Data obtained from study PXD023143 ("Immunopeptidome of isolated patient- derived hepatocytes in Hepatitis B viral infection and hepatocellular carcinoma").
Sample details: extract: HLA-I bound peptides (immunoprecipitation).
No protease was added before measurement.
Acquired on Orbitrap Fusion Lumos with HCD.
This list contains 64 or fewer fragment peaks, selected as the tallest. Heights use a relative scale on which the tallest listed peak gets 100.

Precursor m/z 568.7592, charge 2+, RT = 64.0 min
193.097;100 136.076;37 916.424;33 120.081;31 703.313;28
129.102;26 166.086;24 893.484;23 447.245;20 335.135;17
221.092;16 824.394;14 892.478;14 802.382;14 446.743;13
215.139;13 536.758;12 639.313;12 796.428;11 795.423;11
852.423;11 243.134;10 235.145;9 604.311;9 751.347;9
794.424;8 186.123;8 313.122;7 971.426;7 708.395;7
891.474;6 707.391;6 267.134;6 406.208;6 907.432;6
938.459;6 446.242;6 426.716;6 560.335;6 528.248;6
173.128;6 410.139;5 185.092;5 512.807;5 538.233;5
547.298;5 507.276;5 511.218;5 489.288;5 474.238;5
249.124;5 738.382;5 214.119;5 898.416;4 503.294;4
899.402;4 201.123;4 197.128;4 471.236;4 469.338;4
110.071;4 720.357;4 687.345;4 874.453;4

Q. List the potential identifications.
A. {"GYNVKFDM[Oxidation]F": "99%"}

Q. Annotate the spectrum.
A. 120.08: immonium F, 136.08: immonium Y, 166.09: y(1), 186.12: int. NV-CO, 193.10: a(2), 214.12: int. NV, 221.09: b(2), 249.12: y(2)-CH4SO, 313.12: y(2), 335.14: b(3), 410.14: y(3)-H2O, 511.22: y(4)-CH4SO, 536.76: p-CH4SO^2, 538.23: int. KFDM[Oxidation], 639.31: y(5)-CH4SO, 703.31: y(5), 738.38: y(6)-CH4SO, 802.38: y(6), 824.39: b(7), 852.42: y(7)-CH4SO, 898.42: y(7)-H2O, 899.40: y(7)-NH3, 907.43: b(8)-CH4SO, 916.42: y(7), 971.43: b(8)

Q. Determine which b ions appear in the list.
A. b2, b3, b7 and b8.

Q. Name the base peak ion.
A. m/z 193.097 is assigned as a(2), that is, the first 2 residues (GY), charge 1+, minus CO.

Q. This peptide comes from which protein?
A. Phospholipid hydroperoxide glutathione peroxidase GPX4 (GPX4, P36969), residues 122 to 130.

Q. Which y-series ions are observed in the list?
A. y1, y2, y5, y6 and y7.